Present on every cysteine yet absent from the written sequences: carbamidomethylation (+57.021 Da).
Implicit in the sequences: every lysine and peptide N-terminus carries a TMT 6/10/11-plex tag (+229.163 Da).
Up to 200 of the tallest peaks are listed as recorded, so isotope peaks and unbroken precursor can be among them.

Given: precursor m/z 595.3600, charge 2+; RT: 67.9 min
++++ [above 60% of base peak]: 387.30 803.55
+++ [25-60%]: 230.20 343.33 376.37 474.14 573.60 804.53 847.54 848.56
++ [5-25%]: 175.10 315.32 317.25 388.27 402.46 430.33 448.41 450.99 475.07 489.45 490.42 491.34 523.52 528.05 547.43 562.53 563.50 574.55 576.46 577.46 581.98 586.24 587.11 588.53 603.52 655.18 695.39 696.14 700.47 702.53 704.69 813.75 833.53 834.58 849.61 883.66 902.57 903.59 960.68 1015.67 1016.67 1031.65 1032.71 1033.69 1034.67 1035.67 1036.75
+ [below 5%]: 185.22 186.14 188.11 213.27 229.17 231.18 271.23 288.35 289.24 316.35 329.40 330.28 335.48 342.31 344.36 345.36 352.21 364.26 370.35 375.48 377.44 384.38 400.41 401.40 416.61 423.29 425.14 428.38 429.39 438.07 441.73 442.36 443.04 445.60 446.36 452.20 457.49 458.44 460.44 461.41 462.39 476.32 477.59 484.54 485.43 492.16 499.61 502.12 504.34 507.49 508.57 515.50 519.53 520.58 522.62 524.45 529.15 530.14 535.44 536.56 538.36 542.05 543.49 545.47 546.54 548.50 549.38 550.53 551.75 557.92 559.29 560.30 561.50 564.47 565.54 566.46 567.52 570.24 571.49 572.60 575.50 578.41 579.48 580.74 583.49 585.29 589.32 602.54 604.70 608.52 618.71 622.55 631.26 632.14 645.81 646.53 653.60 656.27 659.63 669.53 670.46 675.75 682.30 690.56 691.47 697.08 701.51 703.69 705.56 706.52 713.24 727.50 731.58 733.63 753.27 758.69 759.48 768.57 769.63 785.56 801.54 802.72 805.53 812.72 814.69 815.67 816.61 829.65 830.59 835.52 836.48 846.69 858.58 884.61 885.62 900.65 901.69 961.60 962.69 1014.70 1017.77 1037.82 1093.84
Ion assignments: y1 +R (175.10), y2 +I (288.35), y3 +V (387.30), y6 +TPD (700.47), y7 +F (847.54), b1 +L (343.33), b2 +F (490.42), b5 +TPD (803.55), b6 +V (902.57), b7 +I (1015.67), y2-NH3 (271.23), y3-NH3 (370.35), a1 (315.32), a2 (462.39), prec-H2O 2+ (586.24), y3 M+1 (388.27), b2 M+1 (491.34), y6 M+1 (701.51), b5 M+1 (804.53), b6 M+1 (903.59), b7 M+1 (1016.67)
Ranking:
- LFTPDVIR (uncertain)
- LFPESVIR (outside chance)

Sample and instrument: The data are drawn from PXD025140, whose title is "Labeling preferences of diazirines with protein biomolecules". The sample is from Homo sapiens. Experimental condition: strain: SK-N-SH; material: cells; extract: streptavidin enrichment of probe-labelled proteins, tryptic peptides; fraction: fraction 4. The proteins were cleaved with trypsin. For these measurements the instrument was Orbitrap Fusion and fragmentation was done by CID. Fragments were measured at unit resolution, so match them within 0.5 m/z.